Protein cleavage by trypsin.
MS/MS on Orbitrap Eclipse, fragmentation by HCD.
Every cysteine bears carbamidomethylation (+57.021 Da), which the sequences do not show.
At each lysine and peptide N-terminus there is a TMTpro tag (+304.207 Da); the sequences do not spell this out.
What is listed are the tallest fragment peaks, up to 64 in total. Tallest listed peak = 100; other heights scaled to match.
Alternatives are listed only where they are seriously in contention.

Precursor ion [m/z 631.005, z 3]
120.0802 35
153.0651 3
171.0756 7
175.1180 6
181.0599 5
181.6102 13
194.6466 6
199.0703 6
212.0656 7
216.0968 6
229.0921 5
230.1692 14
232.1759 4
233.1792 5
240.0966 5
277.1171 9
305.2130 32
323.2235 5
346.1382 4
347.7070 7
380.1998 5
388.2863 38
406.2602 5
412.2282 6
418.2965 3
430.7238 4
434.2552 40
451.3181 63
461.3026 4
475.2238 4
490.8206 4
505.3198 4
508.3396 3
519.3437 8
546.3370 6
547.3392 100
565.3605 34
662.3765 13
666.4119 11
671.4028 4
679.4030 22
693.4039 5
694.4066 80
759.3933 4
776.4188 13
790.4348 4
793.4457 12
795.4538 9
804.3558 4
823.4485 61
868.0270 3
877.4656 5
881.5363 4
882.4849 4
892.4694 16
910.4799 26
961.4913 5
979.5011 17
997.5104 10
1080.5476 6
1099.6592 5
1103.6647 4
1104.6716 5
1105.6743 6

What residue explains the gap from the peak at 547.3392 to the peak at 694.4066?
Observed difference: 147.0674. Matching residue: phenylalanine (F). Residue mass: 147.0684.

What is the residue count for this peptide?
It contains 11 residues.

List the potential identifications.
  ELFESSTNNNK [99%]

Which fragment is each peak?
120.0802: Imm-F
216.0968: internal TN
229.0921: internal NN
277.1171: internal FE
305.2130: intact tag
406.2602: a_1
434.2552: b_1
451.3181: y_1
519.3437: a_2
547.3392: b_2
565.3605: y_2
662.3765: y_3-NH3
666.4119: a_3
679.4030: y_3
694.4066: b_3
776.4188: y_4-NH3
793.4457: y_4
795.4538: a_4
823.4485: b_4
877.4656: y_5-NH3
882.4849: a_5
892.4694: b_5-H2O
910.4799: b_5
979.5011: b_6-H2O
997.5104: b_6
1080.5476: b_7-H2O

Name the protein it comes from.
Unconventional myosin-VI (MYO6, Q9UM54), residues 619 to 629.

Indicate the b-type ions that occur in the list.
b1, b2, b3, b4, b5 and b6.